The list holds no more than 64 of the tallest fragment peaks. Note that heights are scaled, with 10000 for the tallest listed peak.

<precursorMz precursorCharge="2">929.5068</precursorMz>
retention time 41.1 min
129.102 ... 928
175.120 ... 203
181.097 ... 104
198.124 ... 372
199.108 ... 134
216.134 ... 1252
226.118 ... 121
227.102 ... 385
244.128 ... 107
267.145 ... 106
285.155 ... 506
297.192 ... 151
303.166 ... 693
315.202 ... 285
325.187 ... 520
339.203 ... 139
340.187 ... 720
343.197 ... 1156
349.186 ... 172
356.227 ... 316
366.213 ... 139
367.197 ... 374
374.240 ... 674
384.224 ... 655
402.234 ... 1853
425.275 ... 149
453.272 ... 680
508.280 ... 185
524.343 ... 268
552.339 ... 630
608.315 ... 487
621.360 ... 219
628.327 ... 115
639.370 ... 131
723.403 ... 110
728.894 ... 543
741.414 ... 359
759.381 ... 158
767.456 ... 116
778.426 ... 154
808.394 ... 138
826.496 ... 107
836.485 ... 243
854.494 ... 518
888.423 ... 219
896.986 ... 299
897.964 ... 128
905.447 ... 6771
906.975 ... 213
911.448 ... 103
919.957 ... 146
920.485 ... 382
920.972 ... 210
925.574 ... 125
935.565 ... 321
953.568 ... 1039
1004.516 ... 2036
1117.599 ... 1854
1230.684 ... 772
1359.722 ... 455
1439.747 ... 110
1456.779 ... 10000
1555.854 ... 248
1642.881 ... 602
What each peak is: 1456.779 -> y13, 905.447 -> y8, 1004.516 -> y9, 1117.599 -> y10, 402.234 -> b4, 216.134 -> b2, 953.568 -> b9, 1230.684 -> y11, 340.187 -> internal PEL, 303.166 -> b3, 453.272 -> internal PELL, 374.240 -> a4, 384.224 -> b4-H2O, 552.339 -> internal PELLV, 1642.881 -> y15, 728.894 -> y13 2+, 854.494 -> b8, 285.155 -> b3-H2O, 608.315 -> y5, 1359.722 -> y12, 227.102 -> internal PE, 198.124 -> b2-H2O, 741.414 -> b7, 315.202 -> internal KSV, 1555.854 -> y14, 836.485 -> b8-H2O, 888.423 -> y8-NH3, 175.120 -> y1, 778.426 -> y14 2+, 297.192 -> internal KSV-H2O, 808.394 -> y7, 199.108 -> b2-NH3, 925.574 -> a9, 628.327 -> b6, 723.403 -> b7-H2O, 1439.747 -> y13-NH3
Rank 1: SKSVPELLVPAEAQSFR
How sure: confident
Monoisotopic mass: 1856.9996 Da | Mass error: -0.3 ppm | Share of listed intensity explained: 83% | Neutral mass: 1856.999 Da | Order not fixed by the main ion series: S1-K2, A11-E12, A13-F16

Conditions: Recorded for this sample: run type: standard. Ion dissociation was performed by HCD. These are synthetic peptides, not a digest.